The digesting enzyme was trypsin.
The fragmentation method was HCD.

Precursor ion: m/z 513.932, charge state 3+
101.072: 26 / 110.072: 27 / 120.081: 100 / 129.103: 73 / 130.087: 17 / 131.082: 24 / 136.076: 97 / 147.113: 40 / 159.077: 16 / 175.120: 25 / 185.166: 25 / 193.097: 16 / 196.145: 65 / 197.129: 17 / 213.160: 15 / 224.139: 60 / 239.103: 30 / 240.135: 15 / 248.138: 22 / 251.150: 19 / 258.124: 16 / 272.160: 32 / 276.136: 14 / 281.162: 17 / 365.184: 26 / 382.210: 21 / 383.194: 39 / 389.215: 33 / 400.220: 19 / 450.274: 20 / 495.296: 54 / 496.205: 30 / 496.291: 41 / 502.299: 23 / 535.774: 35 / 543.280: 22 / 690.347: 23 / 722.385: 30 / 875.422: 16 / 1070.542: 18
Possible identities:
  KPETSFQGYLGNAK	firm
Molecular formula: C69H106N18O22
Explained intensity: 40%
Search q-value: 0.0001
Precursor neutral mass: 1538.774 Da
Residues the ladder does not order: K1-S5, G11-A13
What each peak is: 147.113 is y1+; 389.215 is y4+; 502.299 is y5+; 722.385 is y7+; 543.280 is b5+; 690.347 is b6+; 875.422 is b8+; 129.103 is y1-H2O+; 130.087 is y1-NH3+; 101.072 is immonium Q; 120.081 is immonium F; 136.076 is immonium Y